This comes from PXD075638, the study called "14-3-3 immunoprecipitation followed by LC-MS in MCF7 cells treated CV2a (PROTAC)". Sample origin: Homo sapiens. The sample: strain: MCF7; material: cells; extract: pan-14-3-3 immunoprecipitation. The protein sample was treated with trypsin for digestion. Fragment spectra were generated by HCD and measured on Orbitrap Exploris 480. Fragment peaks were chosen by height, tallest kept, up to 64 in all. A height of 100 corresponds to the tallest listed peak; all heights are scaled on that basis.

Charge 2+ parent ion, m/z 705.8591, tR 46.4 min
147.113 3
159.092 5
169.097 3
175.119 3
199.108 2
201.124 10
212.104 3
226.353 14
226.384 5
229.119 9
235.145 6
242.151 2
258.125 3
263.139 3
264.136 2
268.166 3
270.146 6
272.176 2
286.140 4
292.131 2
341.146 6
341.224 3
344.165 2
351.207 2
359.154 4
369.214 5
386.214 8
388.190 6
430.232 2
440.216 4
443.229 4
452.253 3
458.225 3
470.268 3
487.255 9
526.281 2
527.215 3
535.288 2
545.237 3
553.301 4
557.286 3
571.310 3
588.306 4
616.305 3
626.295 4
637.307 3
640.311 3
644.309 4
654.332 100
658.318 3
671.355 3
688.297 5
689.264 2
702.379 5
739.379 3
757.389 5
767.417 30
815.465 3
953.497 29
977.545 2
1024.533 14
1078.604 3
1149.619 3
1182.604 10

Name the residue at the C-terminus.
Arginine (R).

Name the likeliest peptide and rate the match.
VEGTAWLPGNPGGR
Assignment confidence: very high, 99%

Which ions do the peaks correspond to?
{"159.09": "Imm-W", "175.12": "y1", "201.12": "a2", "212.10": "internal-NP", "229.12": "b2", "258.13": "internal-AW", "268.17": "internal-LPG", "286.14": "b3", "359.15": "internal-EGTA", "386.21": "y4", "430.23": "a5", "440.22": "b5-H2O", "458.23": "b5", "616.31": "a6", "626.30": "b6-H2O", "637.31": "y7-NH3", "644.31": "b6", "654.33": "y7", "739.38": "b7-H2O", "757.39": "b7", "767.42": "y8", "953.50": "y9", "1024.53": "y10", "1182.60": "y12"}

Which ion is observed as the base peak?
That's y7 at m/z 654.332, in other words the last 7 residues (PGNPGGR), charge 1+.

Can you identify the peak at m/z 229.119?
The annotation at m/z 229.119 is b2, which stands for the first 2 residues (VE), charge 1+.

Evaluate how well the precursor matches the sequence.
The calculated value is m/z 705.8599, and the resulting error is -1.1 ppm.

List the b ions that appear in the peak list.
b2, b3, b5, b6 and b7.